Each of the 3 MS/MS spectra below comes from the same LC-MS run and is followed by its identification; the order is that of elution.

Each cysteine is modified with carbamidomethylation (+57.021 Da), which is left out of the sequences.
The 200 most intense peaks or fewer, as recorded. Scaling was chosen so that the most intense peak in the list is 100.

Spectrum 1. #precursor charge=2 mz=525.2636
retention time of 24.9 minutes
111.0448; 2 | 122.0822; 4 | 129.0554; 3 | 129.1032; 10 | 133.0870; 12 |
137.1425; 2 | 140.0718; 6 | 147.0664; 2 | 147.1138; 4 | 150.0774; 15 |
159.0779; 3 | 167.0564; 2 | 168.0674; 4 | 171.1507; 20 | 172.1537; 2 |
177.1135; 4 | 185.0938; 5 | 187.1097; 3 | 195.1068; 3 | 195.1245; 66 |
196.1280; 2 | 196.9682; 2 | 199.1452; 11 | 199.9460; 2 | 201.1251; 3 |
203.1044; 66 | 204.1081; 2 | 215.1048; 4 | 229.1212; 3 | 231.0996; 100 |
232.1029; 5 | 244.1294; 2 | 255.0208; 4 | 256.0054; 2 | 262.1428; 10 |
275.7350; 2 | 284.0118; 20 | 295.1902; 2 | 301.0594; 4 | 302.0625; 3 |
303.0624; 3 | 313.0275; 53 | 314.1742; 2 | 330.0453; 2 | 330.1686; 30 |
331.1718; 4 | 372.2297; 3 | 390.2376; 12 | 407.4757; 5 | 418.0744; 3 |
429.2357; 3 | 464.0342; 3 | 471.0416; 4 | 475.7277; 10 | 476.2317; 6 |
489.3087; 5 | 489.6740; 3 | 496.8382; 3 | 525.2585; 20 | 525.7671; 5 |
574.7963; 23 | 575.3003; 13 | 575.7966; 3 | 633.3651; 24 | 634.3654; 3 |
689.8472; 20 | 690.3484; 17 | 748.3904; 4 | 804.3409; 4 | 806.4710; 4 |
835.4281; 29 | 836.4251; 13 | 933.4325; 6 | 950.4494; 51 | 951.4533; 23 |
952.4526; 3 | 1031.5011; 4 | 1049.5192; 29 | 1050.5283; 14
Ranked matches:
  VDSDGSVKDK (prob. 99%)
Theoretical neutral mass: 1048.5037 Da; Bonds covered: 8 of 9; Protein's organism: Homo sapiens; Precursor neutral mass: 1048.513 Da
Labelled peaks: 129.1032 (y1-18) | 147.1138 (y1) | 187.1097 (a2) | 215.1048 (b2) | 244.1294 (y2-18) | 262.1428 (y2) | 372.2297 (y3-18) | 390.2376 (y3) | 475.7277 (y9^2) | 476.2317 (y9^2 M+1) | 489.3087 (y4) | 633.3651 (y6) | 634.3654 (y6 M+1) | 748.3904 (y7) | 835.4281 (y8) | 836.4251 (y8 M+1) | 933.4325 (y9-17) | 950.4494 (y9) | 951.4533 (y9 M+1) | 952.4526 (y9 M+2) | 1049.5192 (p) | 1050.5283 (p M+1)

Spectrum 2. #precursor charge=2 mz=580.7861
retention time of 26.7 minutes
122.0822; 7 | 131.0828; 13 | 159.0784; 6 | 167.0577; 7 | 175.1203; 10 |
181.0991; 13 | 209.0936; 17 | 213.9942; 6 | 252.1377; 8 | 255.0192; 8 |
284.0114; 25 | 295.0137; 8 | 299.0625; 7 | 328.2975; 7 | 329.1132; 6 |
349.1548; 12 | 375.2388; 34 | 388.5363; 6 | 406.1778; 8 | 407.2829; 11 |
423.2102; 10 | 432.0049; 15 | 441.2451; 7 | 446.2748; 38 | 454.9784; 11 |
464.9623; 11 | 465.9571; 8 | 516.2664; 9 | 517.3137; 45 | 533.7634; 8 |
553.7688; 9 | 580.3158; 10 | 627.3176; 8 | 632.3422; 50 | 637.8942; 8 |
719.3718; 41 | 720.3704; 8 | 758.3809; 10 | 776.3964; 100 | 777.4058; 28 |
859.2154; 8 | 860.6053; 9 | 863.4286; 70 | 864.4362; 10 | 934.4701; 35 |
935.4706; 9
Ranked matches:
  EPASGSDAASIR (prob. 99%)
Theoretical neutral mass: 1159.5469 Da; Bonds covered: 10 of 11; Protein's organism: Homo sapiens; Precursor neutral mass: 1159.558 Da
Labelled peaks: 131.0828 (internal AS-28) | 159.0784 (internal AS) | 175.1203 (y1) | 209.0936 (b2-18) | 375.2388 (y3) | 423.2102 (y9-18^2) | 446.2748 (y4) | 516.2664 (y11^2) | 517.3137 (y5) | 632.3422 (y6) | 719.3718 (y7) | 720.3704 (y7 M+1) | 758.3809 (y8-18) | 776.3964 (y8) | 777.4058 (y8 M+1) | 863.4286 (y9) | 864.4362 (y9 M+1) | 934.4701 (y10) | 935.4706 (y10 M+1)

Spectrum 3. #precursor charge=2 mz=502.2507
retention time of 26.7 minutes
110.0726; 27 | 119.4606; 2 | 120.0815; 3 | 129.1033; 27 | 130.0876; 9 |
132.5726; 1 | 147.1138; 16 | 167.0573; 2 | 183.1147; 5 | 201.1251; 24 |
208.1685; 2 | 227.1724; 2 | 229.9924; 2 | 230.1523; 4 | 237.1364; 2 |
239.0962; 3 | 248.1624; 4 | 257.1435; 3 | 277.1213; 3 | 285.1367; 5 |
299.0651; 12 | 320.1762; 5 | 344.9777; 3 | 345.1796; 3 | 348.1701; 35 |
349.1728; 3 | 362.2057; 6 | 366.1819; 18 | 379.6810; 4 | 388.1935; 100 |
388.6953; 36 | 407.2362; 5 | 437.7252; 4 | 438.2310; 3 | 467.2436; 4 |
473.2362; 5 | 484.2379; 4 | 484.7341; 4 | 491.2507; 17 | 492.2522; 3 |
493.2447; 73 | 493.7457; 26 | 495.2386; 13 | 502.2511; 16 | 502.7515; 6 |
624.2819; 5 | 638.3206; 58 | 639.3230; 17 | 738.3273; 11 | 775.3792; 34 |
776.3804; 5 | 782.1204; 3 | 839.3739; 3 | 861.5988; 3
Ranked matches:
  EVHFENTK (prob. 99%)
Theoretical neutral mass: 1002.4771 Da; Bonds covered: 7 of 7; Protein's organism: Homo sapiens; Precursor neutral mass: 1002.487 Da
Labelled peaks: 110.0726 (Imm-H) | 120.0815 (Imm-F) | 129.1033 (y1-18) | 130.0876 (y1-17) | 147.1138 (y1) | 201.1251 (a2) | 230.1523 (y2-18) | 237.1364 (internal VH) | 248.1624 (y2) | 257.1435 (internal HF-28) | 277.1213 (internal FE) | 285.1367 (internal HF) | 345.1796 (y3-17) | 348.1701 (b3-18) | 349.1728 (b3-18 M+1) | 362.2057 (y3) | 366.1819 (b3) | 379.6810 (y6-17^2) | 388.1935 (y6^2) | 388.6953 (y6^2 M+1) | 437.7252 (y7^2) | 438.2310 (y7^2 M+1) | 473.2362 (y4-18) | 491.2507 (y4) | 492.2522 (y4 M+1) | 493.2447 (p-18^2) | 493.7457 (p-18^2 M+1) | 495.2386 (b4-18) | 502.2511 (p^2) | 502.7515 (p^2 M+1) | 624.2819 (b5-18) | 638.3206 (y5) | 639.3230 (y5 M+1) | 738.3273 (b6-18) | 775.3792 (y6) | 776.3804 (y6 M+1) | 839.3739 (b7-18)

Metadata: Sample source (organism): Homo sapiens. Ion dissociation was performed by HCD.